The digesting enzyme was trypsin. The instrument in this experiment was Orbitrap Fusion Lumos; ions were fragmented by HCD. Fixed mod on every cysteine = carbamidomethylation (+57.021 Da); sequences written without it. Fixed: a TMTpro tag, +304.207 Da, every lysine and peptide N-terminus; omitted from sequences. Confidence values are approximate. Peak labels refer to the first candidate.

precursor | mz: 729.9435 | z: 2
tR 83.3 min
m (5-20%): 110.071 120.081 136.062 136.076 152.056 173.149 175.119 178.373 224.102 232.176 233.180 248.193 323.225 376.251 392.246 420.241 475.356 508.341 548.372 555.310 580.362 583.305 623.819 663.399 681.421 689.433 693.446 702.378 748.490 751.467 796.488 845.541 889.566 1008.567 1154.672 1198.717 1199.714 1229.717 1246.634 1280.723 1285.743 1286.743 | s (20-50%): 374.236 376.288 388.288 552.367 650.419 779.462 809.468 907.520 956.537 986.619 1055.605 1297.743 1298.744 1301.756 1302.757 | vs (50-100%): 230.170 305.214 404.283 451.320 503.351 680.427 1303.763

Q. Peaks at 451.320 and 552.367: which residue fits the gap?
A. The difference is 101.047, which corresponds to threonine (T), residue mass 101.048.

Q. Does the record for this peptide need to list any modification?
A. Nope.

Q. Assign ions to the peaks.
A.
451.32 → y1 +K
552.37 → y2 +T
680.43 → y3 +Q
809.47 → y4 +E
956.54 → y5 +F
1055.61 → y6 +V
404.28 → b1 +V
503.35 → b2 +V
650.42 → b3 +F
779.46 → b4 +E
907.52 → b5 +Q
1008.57 → b6 +T
663.40 → y3-NH3
376.29 → a1
475.36 → a2
751.47 → a4
120.08 → imm F
305.21 → intact tag

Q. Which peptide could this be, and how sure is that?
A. VVFEQTK (0.99)

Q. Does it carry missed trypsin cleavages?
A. None present.

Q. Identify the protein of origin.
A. Triosephosphate isomerase (Tpi1, P17751), residues 143 to 149.